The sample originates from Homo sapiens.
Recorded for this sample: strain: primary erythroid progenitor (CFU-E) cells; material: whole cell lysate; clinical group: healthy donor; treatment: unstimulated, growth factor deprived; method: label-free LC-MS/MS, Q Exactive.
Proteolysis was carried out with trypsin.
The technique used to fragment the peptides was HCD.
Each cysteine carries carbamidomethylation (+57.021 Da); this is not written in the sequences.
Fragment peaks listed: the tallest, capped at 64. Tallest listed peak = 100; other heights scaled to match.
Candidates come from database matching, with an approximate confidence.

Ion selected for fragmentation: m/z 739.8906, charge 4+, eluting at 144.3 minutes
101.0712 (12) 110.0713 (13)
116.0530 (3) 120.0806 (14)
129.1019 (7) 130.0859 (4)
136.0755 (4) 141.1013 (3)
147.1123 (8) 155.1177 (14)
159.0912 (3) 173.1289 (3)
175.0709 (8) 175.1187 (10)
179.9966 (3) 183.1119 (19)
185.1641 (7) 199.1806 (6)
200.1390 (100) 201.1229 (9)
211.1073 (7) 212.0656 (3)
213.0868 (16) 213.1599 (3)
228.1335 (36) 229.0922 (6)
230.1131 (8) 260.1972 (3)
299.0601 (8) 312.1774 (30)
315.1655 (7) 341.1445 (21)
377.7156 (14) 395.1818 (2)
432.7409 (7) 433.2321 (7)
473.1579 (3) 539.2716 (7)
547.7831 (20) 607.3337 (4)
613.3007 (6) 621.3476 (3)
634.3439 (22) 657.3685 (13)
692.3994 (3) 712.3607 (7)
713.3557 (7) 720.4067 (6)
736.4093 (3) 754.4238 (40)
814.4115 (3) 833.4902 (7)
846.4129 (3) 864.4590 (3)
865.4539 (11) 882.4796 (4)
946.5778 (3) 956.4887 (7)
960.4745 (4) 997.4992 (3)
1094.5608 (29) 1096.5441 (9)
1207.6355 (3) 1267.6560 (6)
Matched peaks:
  147.1123 y(1)
  260.1972 y(2)
  657.3685 y(5)
  754.4238 y(6)
  377.7156 y(6)++
  882.4796 y(7)
  997.4992 y(8)
  1094.5608 y(9)
  547.7831 y(9)++
  1207.6355 y(10)
  228.1335 b(2)
  315.1655 b(3)
  129.1019 y(1)-H2O
  130.0859 y(1)-NH3
  865.4539 y(7)-NH3
  433.2321 y(7)-NH3++
  539.2716 y(9)-NH3++
  211.1073 b(2)-NH3
  200.1390 a(2)
  173.1289 internal LS-CO
  175.0709 internal SS
  183.1119 internal LS-H2O
  185.1641 internal VL-CO
  201.1229 internal LS
  213.0868 internal PD
  213.1599 internal VL
  341.1445 internal PDQ
  395.1818 internal WHA
  101.0712 immonium Q
  110.0713 immonium H
  136.0755 immonium Y
  159.0912 immonium W
Best match: NLSSDDANVLVWHALLLPDQPPYHLK picked at isotope +1 [90%]
PTMs: none | Elemental formula: C136H207N35O39 | Monoisotopic mass: 2954.5290 Da | Organism: Homo sapiens | Precursor neutral mass: 2955.533 Da (M+1 peak) | Residues whose order the peaks leave open: N1-L2, S4-L16, P22-H24